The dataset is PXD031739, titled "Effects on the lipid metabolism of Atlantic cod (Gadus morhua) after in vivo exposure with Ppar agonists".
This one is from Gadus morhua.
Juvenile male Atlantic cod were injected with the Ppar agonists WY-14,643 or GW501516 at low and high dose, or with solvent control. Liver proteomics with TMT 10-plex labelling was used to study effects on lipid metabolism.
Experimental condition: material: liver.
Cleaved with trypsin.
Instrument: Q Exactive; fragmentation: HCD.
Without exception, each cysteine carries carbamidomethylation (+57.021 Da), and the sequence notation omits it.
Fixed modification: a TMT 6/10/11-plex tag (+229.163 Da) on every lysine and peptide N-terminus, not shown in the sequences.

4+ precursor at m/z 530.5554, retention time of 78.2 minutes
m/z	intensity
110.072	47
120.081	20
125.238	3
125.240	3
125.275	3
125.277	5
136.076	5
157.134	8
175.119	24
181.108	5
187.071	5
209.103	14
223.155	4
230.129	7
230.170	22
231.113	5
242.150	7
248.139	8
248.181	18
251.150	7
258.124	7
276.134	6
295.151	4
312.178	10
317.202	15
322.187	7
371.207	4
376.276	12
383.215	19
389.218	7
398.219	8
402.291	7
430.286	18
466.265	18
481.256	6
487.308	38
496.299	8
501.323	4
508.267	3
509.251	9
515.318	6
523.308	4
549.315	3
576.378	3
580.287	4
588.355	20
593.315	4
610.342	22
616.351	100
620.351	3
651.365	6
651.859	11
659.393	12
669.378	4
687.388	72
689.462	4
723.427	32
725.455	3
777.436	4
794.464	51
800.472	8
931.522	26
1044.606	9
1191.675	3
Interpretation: SIGEAIQFLHAINIAHR (prob. 99%)
Modifications: only the fixed ones; Calculated mass: 2118.1901 Da; Precursor error: +1.1 ppm; Intensity explained: 83%; Backbone bonds with an ion: 16 of 16; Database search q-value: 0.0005; Source protein: non-specific serine/threonine protein kinase (MAPKAPK2, A0A8C5F8H0); Location: 150-166; Species: Gadus morhua
Matched peaks:
mz,ion
110.072,imm H
120.081,imm F
175.119,y1
181.108,int(HA-28)
187.071,int(GE)
209.103,int(HA)
223.155,int(LH-28)
230.170,tag ion
242.150,int(IQ)
248.139,int(QF-28)
251.150,int(LH)
276.134,int(QF)
295.151,y2-17
312.178,y2
317.202,b1
322.187,int(LHA)
383.215,y3
389.218,y7-17(2+)
398.219,int(FLH)
402.291,a2
430.286,b2
466.265,y8(2+)
487.308,b3
496.299,y4
588.355,a4
593.315,y5-17
610.342,y5
616.351,b4
651.859,y11-17(2+)
659.393,a5
669.378,b5-18
687.388,b5
723.427,y6
777.436,y7-17
794.464,y7
800.472,b6
931.522,y8
1044.606,y9
1191.675,y10